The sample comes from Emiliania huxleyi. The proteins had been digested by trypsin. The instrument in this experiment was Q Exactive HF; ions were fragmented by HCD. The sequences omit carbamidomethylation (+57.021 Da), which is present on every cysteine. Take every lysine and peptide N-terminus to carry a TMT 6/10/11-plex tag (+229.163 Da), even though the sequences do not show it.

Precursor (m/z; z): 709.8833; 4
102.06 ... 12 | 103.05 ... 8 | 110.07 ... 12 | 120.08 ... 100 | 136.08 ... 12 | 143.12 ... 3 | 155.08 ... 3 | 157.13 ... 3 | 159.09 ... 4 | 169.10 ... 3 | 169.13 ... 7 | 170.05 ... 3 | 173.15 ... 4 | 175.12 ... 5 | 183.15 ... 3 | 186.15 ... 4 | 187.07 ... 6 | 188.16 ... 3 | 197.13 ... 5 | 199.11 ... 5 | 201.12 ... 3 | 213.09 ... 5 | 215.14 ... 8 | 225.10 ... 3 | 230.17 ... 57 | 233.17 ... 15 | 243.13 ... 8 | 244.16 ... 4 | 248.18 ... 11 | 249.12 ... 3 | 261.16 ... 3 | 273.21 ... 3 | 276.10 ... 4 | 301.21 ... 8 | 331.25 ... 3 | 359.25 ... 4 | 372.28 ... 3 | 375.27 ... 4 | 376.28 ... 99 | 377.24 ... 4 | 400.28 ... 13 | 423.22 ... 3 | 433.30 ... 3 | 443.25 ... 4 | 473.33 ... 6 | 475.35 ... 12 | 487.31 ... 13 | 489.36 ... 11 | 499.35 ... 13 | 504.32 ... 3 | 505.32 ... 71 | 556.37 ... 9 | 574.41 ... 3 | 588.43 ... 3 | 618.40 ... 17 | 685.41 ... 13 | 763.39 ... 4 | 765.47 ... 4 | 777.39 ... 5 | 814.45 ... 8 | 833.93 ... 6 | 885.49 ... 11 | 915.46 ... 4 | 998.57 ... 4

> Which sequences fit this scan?
AVVGEEALSSEDHLYLEFLEK (almost certain)

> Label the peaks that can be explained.
ion	m/z
Imm-E	102.06
Imm-H	110.07
Imm-F	120.08
Imm-Y	136.08
int(GE)	187.07
int(LS)	201.12
int(LE-CO)	215.14
intact tag	230.17
int(FL-CO)	233.17
int(LE)	243.13
y2-H2O 2+	244.16
int(FL)	261.16
a1	273.21
b1	301.21
y1-NH3	359.25
a2	372.28
y1	376.28
b2	400.28
y2-H2O	487.31
b3	499.35
y2	505.32
b4	556.37
y3	618.40
b5	685.41
y4	765.47
b13 2+	777.39
b6	814.45
b14 2+	833.93
b7	885.49
b15 2+	915.46
b8	998.57

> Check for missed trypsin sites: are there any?
The peptide contains none.

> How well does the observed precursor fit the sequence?
Error +3.3 ppm vs. calculated m/z 709.8810.

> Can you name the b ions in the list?
b1, b2, b3, b4, b5, b6, b7, b8, b13, b14 and b15.

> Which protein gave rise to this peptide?
Vacuolar proton pump subunit B (ATPVB, R1ESF0), residues 413 to 433.